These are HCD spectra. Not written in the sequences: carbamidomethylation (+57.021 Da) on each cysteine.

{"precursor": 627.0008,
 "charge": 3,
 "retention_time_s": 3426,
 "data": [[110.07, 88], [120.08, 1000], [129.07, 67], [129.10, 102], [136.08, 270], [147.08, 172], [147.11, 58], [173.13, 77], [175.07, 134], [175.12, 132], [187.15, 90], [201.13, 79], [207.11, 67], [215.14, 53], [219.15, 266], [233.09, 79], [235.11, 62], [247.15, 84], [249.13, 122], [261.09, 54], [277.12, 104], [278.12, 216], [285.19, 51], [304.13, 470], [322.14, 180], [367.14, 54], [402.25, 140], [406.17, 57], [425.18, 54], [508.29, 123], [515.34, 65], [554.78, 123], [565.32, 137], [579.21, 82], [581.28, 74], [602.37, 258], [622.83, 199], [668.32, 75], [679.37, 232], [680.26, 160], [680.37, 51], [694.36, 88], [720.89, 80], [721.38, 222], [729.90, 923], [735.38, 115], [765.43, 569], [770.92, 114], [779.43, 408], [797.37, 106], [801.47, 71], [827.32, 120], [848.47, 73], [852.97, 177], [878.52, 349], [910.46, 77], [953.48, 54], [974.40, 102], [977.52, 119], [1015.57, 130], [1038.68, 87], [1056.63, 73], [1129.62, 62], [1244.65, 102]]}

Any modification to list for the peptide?
Modifications to report: none.

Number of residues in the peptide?
A total of 17 residues.

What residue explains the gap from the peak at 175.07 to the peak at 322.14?
Delta = 147.07; match: phenylalanine (F) (residue mass 147.07).

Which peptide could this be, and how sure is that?
SSFVTLDNHLYSLGGLR [99%]

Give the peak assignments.
immonium H 110.07 | immonium F 120.08 | immonium Y 136.08 | a(2) 147.08 | internal-VT-CO 173.13 | b(2) 175.07 | y(1) 175.12 | internal-TL-CO 187.15 | internal-VT 201.13 | internal-SF-CO 207.11 | internal-TL 215.14 | internal-FV-CO 219.15 | internal-SF 235.11 | internal-FV 247.15 | b(3)-H2O 304.13 | b(3) 322.14 | internal-DNH 367.14 | y(4) 402.25 | y(9)²⁺ 508.29 | y(5) 515.34 | y(10)²⁺ 565.32 | y(6) 602.37 | y(11)²⁺ 622.83 | y(12)²⁺ 679.37 | y(13)-H2O²⁺ 720.89 | y(13)-NH3²⁺ 721.38 | y(13)²⁺ 729.90 | y(7) 765.43 | y(14)-NH3²⁺ 770.92 | y(14)²⁺ 779.43 | y(15)²⁺ 852.97 | y(8) 878.52 | y(9) 1015.57 | y(10) 1129.62 | y(11) 1244.65

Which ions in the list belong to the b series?
b2 and b3.

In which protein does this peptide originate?
Kelch domain-containing protein 8A (KLHDC8A, Q8IYD2), residues 215 to 231.

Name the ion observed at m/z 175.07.
You are looking at b(2) at m/z 175.07, which corresponds to the first 2 residues (SS), charge 1+.